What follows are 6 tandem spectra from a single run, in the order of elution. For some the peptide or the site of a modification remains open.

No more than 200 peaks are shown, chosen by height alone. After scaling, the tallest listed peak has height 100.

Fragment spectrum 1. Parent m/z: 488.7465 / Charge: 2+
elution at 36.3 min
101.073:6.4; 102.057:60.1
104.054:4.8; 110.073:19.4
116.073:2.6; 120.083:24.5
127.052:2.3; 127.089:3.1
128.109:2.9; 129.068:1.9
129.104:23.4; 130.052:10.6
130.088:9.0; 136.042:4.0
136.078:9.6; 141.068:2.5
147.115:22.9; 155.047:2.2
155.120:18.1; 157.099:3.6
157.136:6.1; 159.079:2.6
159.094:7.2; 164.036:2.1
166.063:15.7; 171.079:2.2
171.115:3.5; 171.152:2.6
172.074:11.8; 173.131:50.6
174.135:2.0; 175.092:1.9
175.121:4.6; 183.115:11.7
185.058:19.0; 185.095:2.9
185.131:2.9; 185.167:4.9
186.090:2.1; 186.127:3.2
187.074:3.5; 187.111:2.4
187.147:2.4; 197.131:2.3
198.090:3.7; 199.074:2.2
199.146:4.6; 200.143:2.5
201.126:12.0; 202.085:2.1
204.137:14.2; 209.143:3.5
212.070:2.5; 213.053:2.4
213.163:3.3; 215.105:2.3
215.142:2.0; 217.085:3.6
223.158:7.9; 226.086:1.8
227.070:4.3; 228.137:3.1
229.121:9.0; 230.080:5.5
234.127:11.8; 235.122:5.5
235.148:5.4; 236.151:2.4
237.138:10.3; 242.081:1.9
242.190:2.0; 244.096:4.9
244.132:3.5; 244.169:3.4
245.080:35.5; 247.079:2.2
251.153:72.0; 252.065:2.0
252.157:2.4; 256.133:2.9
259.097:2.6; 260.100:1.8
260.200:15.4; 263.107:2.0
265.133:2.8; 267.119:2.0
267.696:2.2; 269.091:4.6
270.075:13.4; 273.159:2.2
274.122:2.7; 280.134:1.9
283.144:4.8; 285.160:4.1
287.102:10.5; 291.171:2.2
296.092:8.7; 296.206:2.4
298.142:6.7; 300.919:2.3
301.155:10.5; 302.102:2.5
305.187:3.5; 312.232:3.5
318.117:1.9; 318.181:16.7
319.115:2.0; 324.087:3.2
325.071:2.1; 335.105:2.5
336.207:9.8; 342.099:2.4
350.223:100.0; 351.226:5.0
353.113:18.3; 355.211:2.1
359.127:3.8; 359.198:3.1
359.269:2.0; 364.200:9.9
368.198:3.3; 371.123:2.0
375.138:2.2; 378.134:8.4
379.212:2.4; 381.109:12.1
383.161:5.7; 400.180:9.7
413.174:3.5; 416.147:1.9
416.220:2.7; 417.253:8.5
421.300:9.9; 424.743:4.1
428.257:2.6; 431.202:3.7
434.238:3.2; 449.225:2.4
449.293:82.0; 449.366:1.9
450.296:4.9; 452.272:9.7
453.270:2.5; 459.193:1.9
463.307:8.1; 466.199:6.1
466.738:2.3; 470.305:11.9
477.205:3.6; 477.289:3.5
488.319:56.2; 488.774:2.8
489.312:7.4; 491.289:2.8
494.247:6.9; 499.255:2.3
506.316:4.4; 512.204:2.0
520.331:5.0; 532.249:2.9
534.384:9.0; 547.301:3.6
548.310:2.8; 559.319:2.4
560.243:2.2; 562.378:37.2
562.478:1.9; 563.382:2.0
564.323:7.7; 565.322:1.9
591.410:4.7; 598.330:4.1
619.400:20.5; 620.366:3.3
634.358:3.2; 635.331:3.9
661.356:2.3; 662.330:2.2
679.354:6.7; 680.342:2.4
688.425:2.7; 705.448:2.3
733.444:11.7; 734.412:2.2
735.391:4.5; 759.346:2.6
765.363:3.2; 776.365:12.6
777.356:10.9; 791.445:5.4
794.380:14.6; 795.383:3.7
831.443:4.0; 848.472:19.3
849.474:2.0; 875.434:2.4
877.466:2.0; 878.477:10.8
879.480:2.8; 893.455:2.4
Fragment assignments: 147.12 (y1 +K), 204.14 (y2 +G), 318.18 (y3 +N), 417.25 (y4 +V), 564.32 (y5 +F), 679.35 (y6 +D), 794.38 (y7 +D), 893.46 (y8 +V), 183.12 (b2 +T(-18.01)V), 298.14 (b3 +D), 413.17 (b4 +D), 560.24 (b5 +F), 129.10 (y1-H2O), 130.09 (y1-NH3), 186.13 (y2-H2O), 187.11 (y2-NH3), 301.16 (y3-NH3), 547.30 (y5-NH3), 662.33 (y6-NH3), 776.37 (y7-H2O), 777.36 (y7-NH3), 875.43 (y8-H2O), 280.13 (b3-H2O), 155.12 (a2), 532.25 (a5), 120.08 (F immonium), 565.32 (y5 iso1), 795.38 (y7 iso1)
Top hit: T(-18.01)VDDFVNGK
How sure: possible
Close rivals: TVD(-18.01)DFVNGK, unlikely
The site of the modification is ambiguous.

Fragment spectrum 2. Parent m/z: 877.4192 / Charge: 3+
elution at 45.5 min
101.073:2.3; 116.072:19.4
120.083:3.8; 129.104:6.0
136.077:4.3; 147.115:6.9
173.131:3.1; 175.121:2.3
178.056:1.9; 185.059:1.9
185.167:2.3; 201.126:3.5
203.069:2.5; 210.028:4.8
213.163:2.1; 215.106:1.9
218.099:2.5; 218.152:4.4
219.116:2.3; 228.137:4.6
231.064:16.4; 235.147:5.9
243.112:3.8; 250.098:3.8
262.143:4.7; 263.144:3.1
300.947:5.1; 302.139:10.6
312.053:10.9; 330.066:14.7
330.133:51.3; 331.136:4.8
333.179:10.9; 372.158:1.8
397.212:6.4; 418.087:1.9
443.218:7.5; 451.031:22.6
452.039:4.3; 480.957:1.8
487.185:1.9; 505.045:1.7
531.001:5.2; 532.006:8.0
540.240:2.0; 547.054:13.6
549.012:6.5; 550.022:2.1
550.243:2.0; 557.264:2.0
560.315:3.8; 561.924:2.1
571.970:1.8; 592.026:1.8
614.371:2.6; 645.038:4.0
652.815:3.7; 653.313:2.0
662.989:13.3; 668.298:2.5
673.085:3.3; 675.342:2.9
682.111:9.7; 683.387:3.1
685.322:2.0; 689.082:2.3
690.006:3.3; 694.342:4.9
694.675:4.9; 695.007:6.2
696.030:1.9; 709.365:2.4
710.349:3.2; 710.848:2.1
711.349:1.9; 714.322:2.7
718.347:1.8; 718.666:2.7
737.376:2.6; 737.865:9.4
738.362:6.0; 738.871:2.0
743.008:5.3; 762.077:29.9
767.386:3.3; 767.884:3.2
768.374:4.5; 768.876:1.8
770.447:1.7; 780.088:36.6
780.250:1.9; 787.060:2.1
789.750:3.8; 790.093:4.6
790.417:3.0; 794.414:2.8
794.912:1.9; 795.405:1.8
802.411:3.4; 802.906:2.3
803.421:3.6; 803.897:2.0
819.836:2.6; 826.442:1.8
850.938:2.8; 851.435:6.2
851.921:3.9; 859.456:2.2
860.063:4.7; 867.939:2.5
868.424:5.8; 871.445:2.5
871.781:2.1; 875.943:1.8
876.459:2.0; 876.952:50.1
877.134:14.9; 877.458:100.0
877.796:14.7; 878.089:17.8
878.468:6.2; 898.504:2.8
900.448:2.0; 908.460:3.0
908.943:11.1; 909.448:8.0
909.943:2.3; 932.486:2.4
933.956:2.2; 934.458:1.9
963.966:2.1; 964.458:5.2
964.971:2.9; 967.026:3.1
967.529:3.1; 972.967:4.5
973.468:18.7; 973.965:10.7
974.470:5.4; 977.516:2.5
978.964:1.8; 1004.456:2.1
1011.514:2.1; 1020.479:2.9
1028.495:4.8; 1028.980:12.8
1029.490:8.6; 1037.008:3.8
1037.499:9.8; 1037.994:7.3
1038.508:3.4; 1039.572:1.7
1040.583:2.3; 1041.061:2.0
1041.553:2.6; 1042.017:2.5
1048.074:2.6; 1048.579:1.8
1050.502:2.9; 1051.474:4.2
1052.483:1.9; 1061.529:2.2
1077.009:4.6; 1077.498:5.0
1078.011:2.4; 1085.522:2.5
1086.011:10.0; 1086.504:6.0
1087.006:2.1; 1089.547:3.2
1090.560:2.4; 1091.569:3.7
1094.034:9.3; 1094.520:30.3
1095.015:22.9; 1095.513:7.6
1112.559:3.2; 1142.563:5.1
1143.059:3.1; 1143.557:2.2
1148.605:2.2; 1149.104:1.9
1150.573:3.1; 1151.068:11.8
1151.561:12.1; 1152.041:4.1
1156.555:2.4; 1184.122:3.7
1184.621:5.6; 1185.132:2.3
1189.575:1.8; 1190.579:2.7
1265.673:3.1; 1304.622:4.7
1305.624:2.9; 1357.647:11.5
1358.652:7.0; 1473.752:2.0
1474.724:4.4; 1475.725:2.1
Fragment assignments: 147.12 (y1 +K), 262.14 (y2 +D), 333.18 (y3 +A), 560.32 (y5 +NI), 675.34 (y6 +N(+0.98)), 932.49 (y8 +EK), 1061.53 (y9 +E), 1190.58 (y10 +E), 1304.62 (y11 +N), 652.82 (y11++), 1474.72 (y13 +GL), 737.87 (y13++), 794.41 (y14++ +L), 851.44 (y15++ +N), 908.94 (y16++ +D), 973.47 (y17++ +E), 1037.50 (y18++ +Q), 1094.52 (y19++ +N), 1151.07 (y20++ +L), 231.06 (b2 +DD), 330.13 (b3 +V), 443.22 (b4 +L), 557.26 (b5 +N), 685.32 (b6 +Q), 129.10 (y1-H2O), 964.46 (y17-H2O++), 1028.50 (y18-H2O++), 1028.98 (y18-NH3++), 1085.52 (y19-H2O++), 1086.01 (y19-NH3++), 540.24 (b5-NH3), 668.30 (b6-NH3), 203.07 (a2), 302.14 (a3), 372.16 (int NQE), 487.19 (int NQED), 101.07 (Q immonium), 331.14 (b3 iso1), 653.31 (y11++ iso1), 738.36 (y13++ iso1), 794.91 (y14++ iso1), 909.45 (y16++ iso1), 909.94 (y16++ iso2), 973.97 (y17++ iso1), 974.47 (y17++ iso2), 1029.49 (y18-NH3++ iso1), 1037.99 (y18++ iso1), 1086.50 (y19-NH3++ iso1), 1087.01 (y19-NH3++ iso2), 1095.02 (y19++ iso1), 1095.51 (y19++ iso2), 1151.56 (y20++ iso1), 1305.62 (y11 iso1), 1475.73 (y13 iso1)
Top hit: DDVLNQEDNLGLNEEEKN(+0.98)NIADK
How sure: probable
Close rivals: DDVLNQEDNLGLNEEEKNN(+0.98)IADK, unlikely
The site of the modification is ambiguous.
PTMs: deamidation on N18

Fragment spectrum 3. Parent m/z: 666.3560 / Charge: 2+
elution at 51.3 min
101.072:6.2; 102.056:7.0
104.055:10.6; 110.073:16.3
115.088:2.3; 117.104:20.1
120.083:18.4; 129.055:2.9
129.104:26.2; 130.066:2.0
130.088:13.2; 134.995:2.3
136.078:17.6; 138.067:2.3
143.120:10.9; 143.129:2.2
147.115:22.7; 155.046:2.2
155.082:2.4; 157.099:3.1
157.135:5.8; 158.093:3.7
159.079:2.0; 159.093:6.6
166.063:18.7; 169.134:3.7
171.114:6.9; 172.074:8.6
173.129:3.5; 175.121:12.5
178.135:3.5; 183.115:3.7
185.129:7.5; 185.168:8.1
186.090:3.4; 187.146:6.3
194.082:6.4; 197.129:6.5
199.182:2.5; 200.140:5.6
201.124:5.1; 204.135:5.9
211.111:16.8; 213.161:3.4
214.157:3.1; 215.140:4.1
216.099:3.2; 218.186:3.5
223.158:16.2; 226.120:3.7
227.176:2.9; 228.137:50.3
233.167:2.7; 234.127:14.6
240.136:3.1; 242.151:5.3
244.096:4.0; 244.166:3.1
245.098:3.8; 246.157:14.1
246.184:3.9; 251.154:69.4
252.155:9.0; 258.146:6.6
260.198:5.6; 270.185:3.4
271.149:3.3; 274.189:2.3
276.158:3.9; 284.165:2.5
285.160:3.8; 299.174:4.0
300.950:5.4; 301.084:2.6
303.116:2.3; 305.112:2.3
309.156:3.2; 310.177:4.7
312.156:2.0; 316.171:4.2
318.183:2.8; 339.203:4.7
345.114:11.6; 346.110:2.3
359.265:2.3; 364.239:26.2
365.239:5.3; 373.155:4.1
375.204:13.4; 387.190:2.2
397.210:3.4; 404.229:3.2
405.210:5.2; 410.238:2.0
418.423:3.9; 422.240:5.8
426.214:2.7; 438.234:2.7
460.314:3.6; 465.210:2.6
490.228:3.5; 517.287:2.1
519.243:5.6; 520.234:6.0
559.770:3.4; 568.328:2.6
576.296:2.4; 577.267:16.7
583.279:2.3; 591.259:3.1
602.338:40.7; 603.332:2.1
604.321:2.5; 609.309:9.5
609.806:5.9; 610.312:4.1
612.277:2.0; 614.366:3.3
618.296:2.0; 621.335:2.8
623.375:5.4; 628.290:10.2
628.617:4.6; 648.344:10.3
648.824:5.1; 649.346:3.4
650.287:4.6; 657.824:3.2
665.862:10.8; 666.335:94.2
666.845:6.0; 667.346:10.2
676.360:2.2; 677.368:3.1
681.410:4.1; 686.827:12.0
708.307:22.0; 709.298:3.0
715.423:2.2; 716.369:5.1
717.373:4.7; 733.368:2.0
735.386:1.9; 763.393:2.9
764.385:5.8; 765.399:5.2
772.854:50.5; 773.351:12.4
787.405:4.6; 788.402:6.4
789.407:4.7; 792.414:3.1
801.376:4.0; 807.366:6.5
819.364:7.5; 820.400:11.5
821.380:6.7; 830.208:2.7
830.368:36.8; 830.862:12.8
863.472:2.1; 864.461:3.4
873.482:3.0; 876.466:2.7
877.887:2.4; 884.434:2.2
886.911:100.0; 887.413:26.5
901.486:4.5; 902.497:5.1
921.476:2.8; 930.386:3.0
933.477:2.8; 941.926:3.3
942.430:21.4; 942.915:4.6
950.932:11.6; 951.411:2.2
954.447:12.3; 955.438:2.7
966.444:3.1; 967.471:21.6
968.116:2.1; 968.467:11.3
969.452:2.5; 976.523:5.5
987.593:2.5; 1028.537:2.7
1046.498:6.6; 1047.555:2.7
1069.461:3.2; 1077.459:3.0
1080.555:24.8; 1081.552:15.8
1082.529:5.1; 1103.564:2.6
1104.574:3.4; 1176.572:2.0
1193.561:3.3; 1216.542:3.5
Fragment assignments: 147.12 (y1 +K), 276.16 (y2 +E), 405.21 (y3 +E), 519.24 (y4 +N), 650.29 (y5 +M), 820.40 (y7 +GL), 967.47 (y8 +F), 1080.56 (y9 +L), 609.31 (y10++ +H), 251.15 (b2 +LH), 364.24 (b3 +L), 568.33 (b5 +FG), 681.41 (b6 +L), 129.10 (y1-H2O), 130.09 (y1-NH3), 258.15 (y2-H2O), 387.19 (y3-H2O), 223.16 (a2), 318.18 (int LFG), 102.06 (E immonium), 104.06 (M immonium), 110.07 (H immonium), 120.08 (F immonium), 252.16 (b2 iso1), 365.24 (b3 iso1), 609.81 (y10++ iso1), 610.31 (y10++ iso2), 968.47 (y8 iso1), 1081.55 (y9 iso1)
Top hit: LHLFGLMNEEK picked at isotope +1
How sure: confident
PTMs: none

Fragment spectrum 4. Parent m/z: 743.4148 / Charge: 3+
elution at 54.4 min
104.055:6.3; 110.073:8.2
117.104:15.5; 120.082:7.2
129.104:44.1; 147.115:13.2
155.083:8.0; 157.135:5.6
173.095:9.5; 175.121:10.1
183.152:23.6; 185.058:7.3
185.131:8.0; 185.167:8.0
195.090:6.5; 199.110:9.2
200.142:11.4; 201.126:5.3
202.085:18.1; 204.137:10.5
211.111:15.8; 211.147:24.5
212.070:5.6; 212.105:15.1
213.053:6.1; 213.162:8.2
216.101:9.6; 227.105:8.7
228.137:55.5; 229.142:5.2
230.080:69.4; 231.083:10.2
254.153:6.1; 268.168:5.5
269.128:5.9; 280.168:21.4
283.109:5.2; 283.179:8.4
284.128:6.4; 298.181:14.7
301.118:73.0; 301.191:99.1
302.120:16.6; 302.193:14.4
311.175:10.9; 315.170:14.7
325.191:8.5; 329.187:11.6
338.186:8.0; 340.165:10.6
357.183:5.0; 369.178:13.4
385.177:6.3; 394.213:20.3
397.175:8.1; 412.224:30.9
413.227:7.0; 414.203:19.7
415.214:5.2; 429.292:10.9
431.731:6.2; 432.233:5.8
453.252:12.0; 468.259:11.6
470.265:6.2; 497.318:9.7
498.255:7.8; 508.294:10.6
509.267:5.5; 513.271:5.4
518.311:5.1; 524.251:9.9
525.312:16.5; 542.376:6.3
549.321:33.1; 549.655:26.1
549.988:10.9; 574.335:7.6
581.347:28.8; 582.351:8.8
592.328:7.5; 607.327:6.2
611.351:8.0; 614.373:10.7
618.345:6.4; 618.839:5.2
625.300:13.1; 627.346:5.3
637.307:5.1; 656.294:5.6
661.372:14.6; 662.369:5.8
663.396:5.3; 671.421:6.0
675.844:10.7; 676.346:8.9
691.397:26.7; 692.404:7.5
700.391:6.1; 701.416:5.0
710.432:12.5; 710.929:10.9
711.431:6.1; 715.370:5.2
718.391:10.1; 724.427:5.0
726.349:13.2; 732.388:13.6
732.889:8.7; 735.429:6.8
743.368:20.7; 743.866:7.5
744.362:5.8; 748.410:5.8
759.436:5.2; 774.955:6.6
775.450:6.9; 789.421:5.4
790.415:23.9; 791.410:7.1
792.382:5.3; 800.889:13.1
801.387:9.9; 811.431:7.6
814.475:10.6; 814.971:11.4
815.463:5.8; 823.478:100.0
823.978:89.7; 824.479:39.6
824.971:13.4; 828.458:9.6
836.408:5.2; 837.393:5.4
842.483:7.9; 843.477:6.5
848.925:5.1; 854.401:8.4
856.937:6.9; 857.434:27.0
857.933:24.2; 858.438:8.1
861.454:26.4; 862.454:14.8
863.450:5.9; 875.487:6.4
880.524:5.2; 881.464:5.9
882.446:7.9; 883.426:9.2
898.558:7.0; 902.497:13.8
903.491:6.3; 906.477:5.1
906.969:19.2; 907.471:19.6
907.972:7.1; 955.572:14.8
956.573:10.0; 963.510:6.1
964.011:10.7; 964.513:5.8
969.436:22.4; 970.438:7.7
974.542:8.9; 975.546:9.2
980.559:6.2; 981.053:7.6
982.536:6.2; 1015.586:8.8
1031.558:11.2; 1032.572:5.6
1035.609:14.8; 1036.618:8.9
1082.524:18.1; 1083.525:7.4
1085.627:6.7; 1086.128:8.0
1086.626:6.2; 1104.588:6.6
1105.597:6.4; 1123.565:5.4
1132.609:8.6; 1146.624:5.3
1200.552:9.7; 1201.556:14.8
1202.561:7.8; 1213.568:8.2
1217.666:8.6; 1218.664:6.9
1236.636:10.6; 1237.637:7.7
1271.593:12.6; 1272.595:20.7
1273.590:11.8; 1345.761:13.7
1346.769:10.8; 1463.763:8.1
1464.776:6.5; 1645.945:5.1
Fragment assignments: 175.12 (y1 +R), 574.34 (y5), 661.37 (y6 +S), 790.42 (y7 +E), 861.45 (y8 +A), 974.54 (y9 +L), 1031.56 (y10 +G), 1132.61 (y11 +T), 700.39 (y14++ +PGI), 216.10 (b2 +QS), 715.37 (b6), 828.46 (b7 +I), 982.54 (b9 +PG), 627.35 (b12++ +ITG), 811.43 (b7-NH3), 618.35 (b12-H2O++), 618.84 (b12-NH3++), 662.37 (y6 iso1), 862.45 (y8 iso1), 863.45 (y8 iso2), 975.55 (y9 iso1)
Top hit: QSEKLEIPGITGLAESSQLAR picked at isotope +1
How sure: probable
PTMs: none

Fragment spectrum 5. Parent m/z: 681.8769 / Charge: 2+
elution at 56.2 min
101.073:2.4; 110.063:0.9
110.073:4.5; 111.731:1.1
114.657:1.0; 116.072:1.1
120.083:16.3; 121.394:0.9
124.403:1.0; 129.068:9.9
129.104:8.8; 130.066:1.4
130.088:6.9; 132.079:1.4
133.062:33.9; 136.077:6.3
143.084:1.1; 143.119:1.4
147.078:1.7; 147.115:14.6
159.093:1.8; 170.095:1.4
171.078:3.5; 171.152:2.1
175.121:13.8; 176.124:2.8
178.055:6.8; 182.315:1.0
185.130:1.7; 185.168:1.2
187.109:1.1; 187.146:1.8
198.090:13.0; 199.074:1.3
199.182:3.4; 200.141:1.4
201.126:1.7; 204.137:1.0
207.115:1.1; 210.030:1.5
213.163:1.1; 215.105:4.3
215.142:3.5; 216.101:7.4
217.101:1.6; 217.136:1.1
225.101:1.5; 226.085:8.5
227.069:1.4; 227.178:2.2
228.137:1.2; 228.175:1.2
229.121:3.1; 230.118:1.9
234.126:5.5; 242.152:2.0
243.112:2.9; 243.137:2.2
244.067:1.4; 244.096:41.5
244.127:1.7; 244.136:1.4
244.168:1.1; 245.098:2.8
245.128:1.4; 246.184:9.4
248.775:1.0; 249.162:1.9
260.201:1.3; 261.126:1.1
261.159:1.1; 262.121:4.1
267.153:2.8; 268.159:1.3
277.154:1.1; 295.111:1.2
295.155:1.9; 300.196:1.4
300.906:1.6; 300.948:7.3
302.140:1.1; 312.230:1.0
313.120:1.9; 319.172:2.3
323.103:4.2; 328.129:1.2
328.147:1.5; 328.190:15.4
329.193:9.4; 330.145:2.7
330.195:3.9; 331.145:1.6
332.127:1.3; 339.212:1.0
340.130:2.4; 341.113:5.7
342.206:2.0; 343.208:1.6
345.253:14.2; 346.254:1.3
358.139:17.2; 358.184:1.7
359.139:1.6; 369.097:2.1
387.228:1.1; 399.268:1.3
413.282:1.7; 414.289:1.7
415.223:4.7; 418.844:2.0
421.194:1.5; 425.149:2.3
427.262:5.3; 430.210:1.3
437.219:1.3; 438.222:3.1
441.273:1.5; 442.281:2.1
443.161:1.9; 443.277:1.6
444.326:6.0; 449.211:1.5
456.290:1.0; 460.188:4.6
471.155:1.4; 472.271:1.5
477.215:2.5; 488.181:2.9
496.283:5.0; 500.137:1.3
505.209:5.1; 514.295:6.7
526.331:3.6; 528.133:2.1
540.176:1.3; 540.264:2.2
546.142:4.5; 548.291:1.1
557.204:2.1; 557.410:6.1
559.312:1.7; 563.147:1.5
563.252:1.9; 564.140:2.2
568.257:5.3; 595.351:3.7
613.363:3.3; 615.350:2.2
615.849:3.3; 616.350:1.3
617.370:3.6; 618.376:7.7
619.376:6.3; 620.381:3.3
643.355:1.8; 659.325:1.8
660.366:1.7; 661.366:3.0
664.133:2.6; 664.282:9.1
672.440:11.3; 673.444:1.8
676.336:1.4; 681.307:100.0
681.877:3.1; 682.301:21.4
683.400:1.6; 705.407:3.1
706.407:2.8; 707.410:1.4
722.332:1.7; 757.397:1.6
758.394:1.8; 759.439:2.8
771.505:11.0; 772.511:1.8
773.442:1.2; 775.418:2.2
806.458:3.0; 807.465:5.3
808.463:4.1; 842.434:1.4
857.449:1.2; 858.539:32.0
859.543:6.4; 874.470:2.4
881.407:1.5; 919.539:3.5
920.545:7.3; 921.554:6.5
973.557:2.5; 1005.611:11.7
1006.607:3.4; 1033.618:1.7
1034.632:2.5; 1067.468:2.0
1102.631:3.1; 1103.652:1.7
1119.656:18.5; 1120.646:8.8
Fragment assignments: 147.12 (y1 +K), 246.18 (y2 +V), 345.25 (y3 +V), 444.33 (y4 +V), 557.41 (y5 +L), 672.44 (y6 +D), 771.51 (y7 +V), 858.54 (y8 +S), 1005.61 (y9 +F), 1119.66 (y10 +N), 244.10 (b2 +N(+0.98)Q), 358.14 (b3 +N), 505.21 (b4 +F), 129.10 (y1-H2O), 130.09 (y1-NH3), 228.18 (y2-H2O), 1102.63 (y10-NH3), 615.35 (y11-H2O++), 615.85 (y11-NH3++), 226.09 (b2-H2O), 227.07 (b2-NH3), 340.13 (b3-H2O), 341.11 (b3-NH3), 488.18 (b4-NH3), 216.10 (a2), 330.15 (a3), 477.22 (a4), 681.88 (prec++), 185.17 (int LV-CO), 187.11 (int SV), 201.13 (int DL-CO), 213.16 (int LV), 215.11 (int VD), 229.12 (int DL), 234.13 (int NF-CO), 243.11 (int QN), 262.12 (int NF), 302.14 (int SVD), 312.23 (int LVV), 328.19 (int VDL), 415.22 (int SVDL), 427.26 (int VDLV), 449.21 (int FSVD), 101.07 (Q immonium), 120.08 (F immonium), 346.25 (y3 iso1), 359.14 (b3 iso1), 616.35 (y11-NH3++ iso1), 673.44 (y6 iso1), 772.51 (y7 iso1), 859.54 (y8 iso1), 1006.61 (y9 iso1)
Top hit: N(+0.98)QNFSVDLVVVK
How sure: likely
Close rivals: NQN(+0.98)FSVDLVVVK, unlikely; NQ(+0.98)NFSVDLVVVK, unlikely
The site of the modification is ambiguous.

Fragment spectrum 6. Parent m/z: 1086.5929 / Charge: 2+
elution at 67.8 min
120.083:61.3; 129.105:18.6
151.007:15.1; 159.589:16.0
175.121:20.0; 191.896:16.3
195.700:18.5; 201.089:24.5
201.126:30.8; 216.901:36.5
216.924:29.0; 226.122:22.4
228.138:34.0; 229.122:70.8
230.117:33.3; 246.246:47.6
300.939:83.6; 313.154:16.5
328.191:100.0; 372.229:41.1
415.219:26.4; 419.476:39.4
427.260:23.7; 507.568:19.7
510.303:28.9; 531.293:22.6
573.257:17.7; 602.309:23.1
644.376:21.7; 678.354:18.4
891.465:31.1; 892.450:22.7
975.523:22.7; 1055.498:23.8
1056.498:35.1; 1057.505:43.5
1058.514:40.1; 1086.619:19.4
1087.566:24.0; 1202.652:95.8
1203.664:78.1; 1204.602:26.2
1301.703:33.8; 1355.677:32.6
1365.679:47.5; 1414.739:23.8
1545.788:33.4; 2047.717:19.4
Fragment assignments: 372.23 (y3 +PQK), 891.47 (y7), 1202.65 (y10 +PTI), 1545.79 (y13 +DDL), 229.12 (b2 +DL), 328.19 (b3 +V), 427.26 (b4 +V), 129.11 (y1-H2O), 201.13 (a2), 1203.66 (y10 iso1)
Top hit: DLVVSLDDLPTISTLW(+31.99)PQK
How sure: unlikely

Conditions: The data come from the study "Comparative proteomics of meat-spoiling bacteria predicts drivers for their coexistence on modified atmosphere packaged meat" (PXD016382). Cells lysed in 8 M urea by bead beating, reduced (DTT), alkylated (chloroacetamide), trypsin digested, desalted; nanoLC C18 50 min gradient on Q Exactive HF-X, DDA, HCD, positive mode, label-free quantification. Conditions of this sample: material: bacterial cells; medium: meat simulation medium; time: exponential growth phase. Protease: trypsin. For these measurements the instrument was Q Exactive HF-X and fragmentation was done by HCD.